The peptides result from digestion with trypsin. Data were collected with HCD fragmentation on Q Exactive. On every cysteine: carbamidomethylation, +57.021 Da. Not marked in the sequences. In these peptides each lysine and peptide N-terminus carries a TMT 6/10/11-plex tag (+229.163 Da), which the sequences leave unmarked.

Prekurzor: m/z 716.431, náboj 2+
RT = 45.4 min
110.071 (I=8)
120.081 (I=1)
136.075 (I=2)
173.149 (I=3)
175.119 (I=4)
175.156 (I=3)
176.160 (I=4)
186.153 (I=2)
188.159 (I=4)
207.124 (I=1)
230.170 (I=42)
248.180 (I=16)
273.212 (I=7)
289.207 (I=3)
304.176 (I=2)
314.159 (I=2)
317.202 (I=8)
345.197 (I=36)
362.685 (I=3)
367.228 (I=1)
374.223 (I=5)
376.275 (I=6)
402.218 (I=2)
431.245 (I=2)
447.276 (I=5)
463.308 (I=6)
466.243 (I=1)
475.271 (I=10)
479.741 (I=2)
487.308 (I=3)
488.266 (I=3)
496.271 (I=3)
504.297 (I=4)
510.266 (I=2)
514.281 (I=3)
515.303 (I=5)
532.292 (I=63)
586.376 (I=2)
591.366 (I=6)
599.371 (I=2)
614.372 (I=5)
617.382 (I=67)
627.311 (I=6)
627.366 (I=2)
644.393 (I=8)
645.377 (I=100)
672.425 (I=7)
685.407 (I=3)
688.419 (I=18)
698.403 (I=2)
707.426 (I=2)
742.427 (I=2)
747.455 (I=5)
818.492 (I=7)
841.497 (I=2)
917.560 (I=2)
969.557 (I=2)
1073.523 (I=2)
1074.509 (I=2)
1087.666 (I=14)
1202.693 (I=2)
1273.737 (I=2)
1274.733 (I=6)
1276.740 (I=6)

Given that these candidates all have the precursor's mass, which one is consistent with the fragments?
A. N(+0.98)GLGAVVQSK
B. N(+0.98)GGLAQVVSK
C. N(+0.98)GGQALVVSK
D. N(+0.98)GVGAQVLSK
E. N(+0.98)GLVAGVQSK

Answer: E, N(+0.98)GLVAGVQSK. Totals of matched b and y ions: 11 for A, 7 for B, 7 for C, 6 for D and 15 for E.

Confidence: 99%
Assignments:
* 376.275 = y1
* 463.308 = y2
* 591.366 = y3
* 747.455 = y5
* 818.492 = y6
* 917.560 = y7
* 1087.666 = y9
* 345.197 = b1
* 402.218 = b2
* 515.303 = b3
* 614.372 = b4
* 685.407 = b5
* 742.427 = b6
* 841.497 = b7
* 969.557 = b8
* 672.425 = y4-H2O
* 317.202 = a1
* 374.223 = a2
* 487.308 = a3
* 586.376 = a4
* 707.426 = precursor-H2O 2+
* 230.170 = whole tag